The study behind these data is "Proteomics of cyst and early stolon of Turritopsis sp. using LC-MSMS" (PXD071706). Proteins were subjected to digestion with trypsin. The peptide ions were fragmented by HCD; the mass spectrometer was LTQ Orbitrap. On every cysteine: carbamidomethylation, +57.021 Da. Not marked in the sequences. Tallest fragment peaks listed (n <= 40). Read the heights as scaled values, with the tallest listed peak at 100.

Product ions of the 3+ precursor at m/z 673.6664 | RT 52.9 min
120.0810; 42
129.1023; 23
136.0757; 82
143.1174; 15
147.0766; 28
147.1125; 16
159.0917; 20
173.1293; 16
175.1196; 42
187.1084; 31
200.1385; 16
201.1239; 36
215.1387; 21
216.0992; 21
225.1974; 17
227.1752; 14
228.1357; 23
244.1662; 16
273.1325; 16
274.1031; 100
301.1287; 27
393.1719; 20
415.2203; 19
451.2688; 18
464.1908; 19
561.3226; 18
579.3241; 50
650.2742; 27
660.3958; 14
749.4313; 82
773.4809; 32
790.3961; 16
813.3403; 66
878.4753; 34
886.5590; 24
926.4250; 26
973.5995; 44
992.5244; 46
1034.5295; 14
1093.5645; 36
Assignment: HYYWYLTNEGIQYLR - very strong
PTMs: none
Precursor error: +4.3 ppm
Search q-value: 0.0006
Peak labels:
749.4313 → y6
136.0757 → Y immonium
813.3403 → b5
579.3241 → y4
992.5244 → y8
175.1196 → y1
1093.5645 → y9
878.4753 → y7
301.1287 → b2
650.2742 → b4
926.4250 → b6
216.0992 → int(TN)
215.1387 → int(LT)
159.0917 → W immonium
464.1908 → b3
451.2688 → y3
273.1325 → a2